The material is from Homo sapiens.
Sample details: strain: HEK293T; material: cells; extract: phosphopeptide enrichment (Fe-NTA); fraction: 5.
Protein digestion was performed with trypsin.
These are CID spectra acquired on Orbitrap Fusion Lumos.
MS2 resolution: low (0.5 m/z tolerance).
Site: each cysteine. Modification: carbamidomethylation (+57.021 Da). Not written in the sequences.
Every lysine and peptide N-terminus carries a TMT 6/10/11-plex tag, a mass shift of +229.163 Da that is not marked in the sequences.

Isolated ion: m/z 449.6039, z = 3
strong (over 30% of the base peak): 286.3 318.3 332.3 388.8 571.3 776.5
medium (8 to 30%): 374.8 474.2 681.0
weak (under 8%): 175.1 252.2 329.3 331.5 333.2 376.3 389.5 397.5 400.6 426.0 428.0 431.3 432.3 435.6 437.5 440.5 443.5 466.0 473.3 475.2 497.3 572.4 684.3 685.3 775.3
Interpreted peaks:
mz,ion
474.2,y4
571.3,y5 +P
286.3,y5²⁺
684.3,y6 +L
329.3,b1 +V
497.3,b3 +PA
332.3,b5²⁺ +S[Dehydrated]P
776.5,b6 +L
388.8,b6²⁺
437.5,b7²⁺ +P
475.2,y4 iso1
572.4,y5 iso1
685.3,y6 iso1
Best hit: VPAS[Dehydrated]PLPGLER - 85%
Mods: dehydration on S4
Molecular formula: C59[13C]4H104N15[15N]O16
Precursor mass error: -1.6 ppm
Share of listed intensity explained: 76%
Bonds covered: 5 of 10
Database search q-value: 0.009
Organism: Homo sapiens
Neutral mass: 1345.790 Da
Residues whose order the peaks leave open: P2-A3, S4-P5, G8-R11